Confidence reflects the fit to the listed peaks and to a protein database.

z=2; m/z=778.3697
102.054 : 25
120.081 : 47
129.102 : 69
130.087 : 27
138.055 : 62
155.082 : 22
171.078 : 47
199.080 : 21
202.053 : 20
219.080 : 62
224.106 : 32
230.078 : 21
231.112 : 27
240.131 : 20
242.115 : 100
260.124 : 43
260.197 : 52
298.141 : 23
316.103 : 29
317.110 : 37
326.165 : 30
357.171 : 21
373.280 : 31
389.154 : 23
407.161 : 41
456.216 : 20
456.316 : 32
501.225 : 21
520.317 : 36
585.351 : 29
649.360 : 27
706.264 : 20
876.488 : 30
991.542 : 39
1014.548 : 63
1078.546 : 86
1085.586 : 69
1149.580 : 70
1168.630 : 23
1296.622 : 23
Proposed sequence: TSAM(ox)ASDNLEM(ox)ILK (0.99)
PTMs: oxidation on M4 and oxidation on M11
Elemental formula: C63H110N16O25S2
Monoisotopic mass: 1554.7269 Da
Error: -1.3 ppm
Intensity explained: 67%
Measured neutral mass: 1554.725 Da
Order not shown by the fragments: T1-A3, S6-D7, N8-L9, L13-K14
Assignments:
* 102.05 = immonium E
* 129.10 = y1-H2O
* 130.09 = y1-NH3
* 171.08 = b2-H2O
* 219.08 = internal-AM(ox)
* 230.08 = internal-DN
* 242.12 = b3-H2O
* 260.12 = b3
* 260.20 = y2
* 317.11 = internal-SDN
* 373.28 = y3
* 389.15 = b4-H2O
* 407.16 = b4
* 456.32 = y4-CH4SO
* 520.32 = y4
* 649.36 = y5
* 876.49 = y7
* 1014.55 = y9-CH4SO
* 1078.55 = y9
* 1085.59 = y10-CH4SO
* 1149.58 = y10
* 1296.62 = y11

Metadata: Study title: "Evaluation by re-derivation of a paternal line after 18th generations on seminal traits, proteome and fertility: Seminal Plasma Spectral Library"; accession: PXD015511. Species sampled: Oryctolagus cuniculus. The enzyme used for digestion was trypsin. The measurements were made on TripleTOF 5600.